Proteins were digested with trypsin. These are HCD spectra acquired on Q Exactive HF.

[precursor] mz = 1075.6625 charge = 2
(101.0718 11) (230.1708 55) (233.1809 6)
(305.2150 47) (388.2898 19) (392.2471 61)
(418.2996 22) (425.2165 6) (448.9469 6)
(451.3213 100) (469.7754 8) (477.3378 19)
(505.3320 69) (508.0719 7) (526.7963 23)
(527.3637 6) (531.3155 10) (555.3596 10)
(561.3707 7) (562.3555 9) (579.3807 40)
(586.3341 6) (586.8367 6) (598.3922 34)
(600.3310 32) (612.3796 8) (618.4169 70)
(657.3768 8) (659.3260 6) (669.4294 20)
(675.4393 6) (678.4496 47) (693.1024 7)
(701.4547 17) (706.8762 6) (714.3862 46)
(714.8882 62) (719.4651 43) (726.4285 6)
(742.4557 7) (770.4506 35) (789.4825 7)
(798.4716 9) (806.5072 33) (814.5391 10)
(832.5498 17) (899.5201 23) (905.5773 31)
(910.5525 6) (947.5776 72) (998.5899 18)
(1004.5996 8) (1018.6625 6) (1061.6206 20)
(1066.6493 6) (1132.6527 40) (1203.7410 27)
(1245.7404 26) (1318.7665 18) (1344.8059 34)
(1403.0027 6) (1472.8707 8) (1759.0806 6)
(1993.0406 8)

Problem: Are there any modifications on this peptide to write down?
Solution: Yes, namely a TMTpro tag on the N-terminus and a TMTpro tag on K15.

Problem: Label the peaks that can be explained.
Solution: 101.0718 imm Q | 305.2150 cleaved tag | 392.2471 b1 | 451.3213 y1 | 477.3378 a2 | 505.3320 b2 | 561.3707 y2-H2O | 562.3555 y2-NH3 | 579.3807 y2 | 618.4169 b3 | 678.4496 y3 | 701.4547 b4-H2O | 719.4651 b4 | 789.4825 y4-NH3 | 806.5072 y4 | 814.5391 b5-H2O | 832.5498 b5 | 905.5773 y5 | 947.5776 b6 | 1004.5996 b7 | 1018.6625 y6 | 1061.6206 b8 | 1066.6493 parent-H2O^2 | 1132.6527 b9 | 1203.7410 y9 | 1245.7404 b10 | 1318.7665 y10 | 1344.8059 b11 | 1472.8707 b12 | 1759.0806 y14

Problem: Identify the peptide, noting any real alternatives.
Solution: (tmtpro)-SIITLDGGALVQVQK(tmtpro)
Reliability: 99%